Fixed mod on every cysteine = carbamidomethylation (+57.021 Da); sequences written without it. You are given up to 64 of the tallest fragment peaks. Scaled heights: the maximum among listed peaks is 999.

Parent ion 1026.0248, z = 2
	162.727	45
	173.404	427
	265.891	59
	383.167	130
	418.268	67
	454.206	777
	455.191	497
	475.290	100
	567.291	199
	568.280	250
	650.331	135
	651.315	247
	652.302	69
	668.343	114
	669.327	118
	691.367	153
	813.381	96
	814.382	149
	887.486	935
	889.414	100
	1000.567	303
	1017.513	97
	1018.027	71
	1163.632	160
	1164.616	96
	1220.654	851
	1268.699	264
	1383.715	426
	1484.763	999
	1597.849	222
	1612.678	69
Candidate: [Delta:H(2)C(2)]-AGNNAITYGYLPVTDLSQK 75% or another sequence or form 25%
Observed mass: 2050.035 Da
Assignments: y13+ = 1484.763, y8+ = 887.486, y11+ = 1220.654, b5+ = 454.206, y12+ = 1383.715, y9+ = 1000.567, b7-NH3+ = 651.315, y14+ = 1597.849, b6+ = 567.291, y10+ = 1163.632, y6+ = 691.367, b8-NH3+ = 814.382, b7-H2O+ = 650.331, b4+ = 383.167, b7+ = 668.343, y4+ = 475.290, parent-NH3++ = 1017.513, b8-H2O+ = 813.381

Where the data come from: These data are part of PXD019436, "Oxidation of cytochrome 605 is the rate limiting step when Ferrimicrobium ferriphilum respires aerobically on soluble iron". Sample origin: Ferrimicrobium acidiphilum DSM 19497. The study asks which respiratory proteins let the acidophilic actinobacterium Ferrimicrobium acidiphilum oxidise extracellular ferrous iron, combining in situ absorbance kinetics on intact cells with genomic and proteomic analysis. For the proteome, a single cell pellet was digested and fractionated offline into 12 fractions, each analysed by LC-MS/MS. The proteins underwent trypsin digestion. The peptide ions were fragmented by HCD; the mass spectrometer was Orbitrap Fusion.